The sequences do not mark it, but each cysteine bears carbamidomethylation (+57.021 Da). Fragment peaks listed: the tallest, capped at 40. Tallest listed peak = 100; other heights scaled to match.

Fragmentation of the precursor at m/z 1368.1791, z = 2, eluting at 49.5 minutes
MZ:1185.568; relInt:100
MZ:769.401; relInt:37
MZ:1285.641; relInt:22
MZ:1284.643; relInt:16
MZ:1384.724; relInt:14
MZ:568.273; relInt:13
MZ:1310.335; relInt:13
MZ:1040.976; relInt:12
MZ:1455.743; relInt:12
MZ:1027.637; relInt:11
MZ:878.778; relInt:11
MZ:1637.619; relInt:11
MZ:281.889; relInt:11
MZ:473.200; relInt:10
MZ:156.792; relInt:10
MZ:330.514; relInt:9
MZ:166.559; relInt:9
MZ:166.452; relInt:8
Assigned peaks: {"769.401": "y7", "1185.568": "y11", "1284.643": "y12", "473.200": "int. PSSNS", "1285.641": "y12 isotope"}
Candidates:
  YAIPSSNSIFNSAVVPFGDGYAGVFR [60%]
Measured neutral mass: 2734.344 Da

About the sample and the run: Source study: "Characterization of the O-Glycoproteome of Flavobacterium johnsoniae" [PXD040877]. The origin of the sample is Flavobacterium johnsoniae UW101. Sample details: strain: UW101; extract: SDS-PAGE gel bands, trypsin digest. The proteins underwent trypsin digestion. Spectrometer: Orbitrap Fusion Lumos.